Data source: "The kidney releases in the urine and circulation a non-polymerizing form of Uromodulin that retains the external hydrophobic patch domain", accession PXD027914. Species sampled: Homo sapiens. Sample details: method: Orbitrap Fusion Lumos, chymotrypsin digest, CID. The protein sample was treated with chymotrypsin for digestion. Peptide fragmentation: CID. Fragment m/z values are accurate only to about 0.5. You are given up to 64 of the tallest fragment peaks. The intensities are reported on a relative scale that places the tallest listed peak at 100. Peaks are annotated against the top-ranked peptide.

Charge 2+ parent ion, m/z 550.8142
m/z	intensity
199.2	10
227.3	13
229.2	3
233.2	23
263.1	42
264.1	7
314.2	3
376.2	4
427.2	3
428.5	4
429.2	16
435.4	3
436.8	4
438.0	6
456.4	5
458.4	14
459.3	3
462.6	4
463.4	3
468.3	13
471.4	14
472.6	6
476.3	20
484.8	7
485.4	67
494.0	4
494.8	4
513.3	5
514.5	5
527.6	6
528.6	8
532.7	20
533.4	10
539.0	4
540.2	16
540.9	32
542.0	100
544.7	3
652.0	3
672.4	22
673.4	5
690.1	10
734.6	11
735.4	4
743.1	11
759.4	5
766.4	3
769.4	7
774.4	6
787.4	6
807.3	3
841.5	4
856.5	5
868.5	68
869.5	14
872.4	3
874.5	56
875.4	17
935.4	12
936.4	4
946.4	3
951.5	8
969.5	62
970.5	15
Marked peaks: 233.2 = y2 +TI, 672.4 = y6, 787.4 = y7 +D, 874.5 = y8 +S, 227.3 = b2 +LL, 429.2 = b4 +SD, 868.5 = b8, 969.5 = b9 +T, 856.5 = y8-H2O, 951.5 = b9-H2O, 199.2 = a2, 485.4 = b9++ or y9-H2O++, 542.0 = precursor-H2O++, 673.4 = y6 iso1, 869.5 = b8 iso1, 875.4 = y8 iso1
Proposed peptides:
  LLSDPDKVTI: 99%
Monoisotopic mass: 1099.6125 Da; Precursor error: +1.2 ppm; Share of listed intensity explained: 56%; Cleavages seen: 5 of 9; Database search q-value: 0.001; Species: Homo sapiens; Measured neutral mass: 1099.614 Da; Order not fixed by the main ion series: P5-V8